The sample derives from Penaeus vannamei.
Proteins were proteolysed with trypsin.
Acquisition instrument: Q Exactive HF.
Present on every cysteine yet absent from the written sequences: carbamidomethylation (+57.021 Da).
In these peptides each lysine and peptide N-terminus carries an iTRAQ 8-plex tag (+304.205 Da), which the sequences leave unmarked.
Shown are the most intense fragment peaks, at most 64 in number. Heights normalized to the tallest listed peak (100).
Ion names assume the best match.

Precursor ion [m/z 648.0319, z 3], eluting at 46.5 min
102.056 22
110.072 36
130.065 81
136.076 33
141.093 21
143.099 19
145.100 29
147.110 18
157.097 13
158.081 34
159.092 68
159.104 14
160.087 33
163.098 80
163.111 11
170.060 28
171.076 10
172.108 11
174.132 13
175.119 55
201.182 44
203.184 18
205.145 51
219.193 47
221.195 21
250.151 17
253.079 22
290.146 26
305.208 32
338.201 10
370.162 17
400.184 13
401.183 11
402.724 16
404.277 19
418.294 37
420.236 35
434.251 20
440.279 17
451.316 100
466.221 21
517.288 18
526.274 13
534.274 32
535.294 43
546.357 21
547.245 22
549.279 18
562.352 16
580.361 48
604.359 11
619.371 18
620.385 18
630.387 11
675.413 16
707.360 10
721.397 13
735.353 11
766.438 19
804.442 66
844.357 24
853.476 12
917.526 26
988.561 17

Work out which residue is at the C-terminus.
K, that is, lysine.

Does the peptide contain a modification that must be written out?
No, there is none to report.

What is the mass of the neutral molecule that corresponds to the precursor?
1941.074 Da, where the mass equals 3 times (m/z − 1.00728).

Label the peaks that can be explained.
m/z 451.316: y(1)
m/z 159.092: imm W
m/z 804.442: b(4)
m/z 580.361: y(2)
m/z 418.294: b(1)
m/z 917.526: b(5)
m/z 102.056: imm E
m/z 546.357: b(2)
m/z 766.438: y(3)
m/z 988.561: b(6)
m/z 562.352: y(2)-18
m/z 853.476: y(4)

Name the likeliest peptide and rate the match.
{"LQEELATSWEK": 0.99}

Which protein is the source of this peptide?
Protein regulator of cytokinesis 1 (C7M84_004626, A0A423TK29), residues 290 to 300.